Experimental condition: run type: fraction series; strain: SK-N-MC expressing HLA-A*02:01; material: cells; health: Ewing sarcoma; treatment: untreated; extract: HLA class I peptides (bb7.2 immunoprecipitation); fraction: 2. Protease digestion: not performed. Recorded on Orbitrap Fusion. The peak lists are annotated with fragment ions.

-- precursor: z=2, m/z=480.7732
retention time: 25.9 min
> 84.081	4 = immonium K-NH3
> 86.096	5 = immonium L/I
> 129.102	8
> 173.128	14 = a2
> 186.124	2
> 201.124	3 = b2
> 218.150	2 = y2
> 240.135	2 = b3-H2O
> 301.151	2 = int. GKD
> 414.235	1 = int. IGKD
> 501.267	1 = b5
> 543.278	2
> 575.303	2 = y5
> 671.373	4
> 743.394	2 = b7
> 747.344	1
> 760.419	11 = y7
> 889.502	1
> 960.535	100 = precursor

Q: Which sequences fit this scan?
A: SIGKDIEKA
Confidence: confident

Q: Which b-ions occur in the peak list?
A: b2, b5 and b7.

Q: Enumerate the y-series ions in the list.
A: y2, y5 and y7.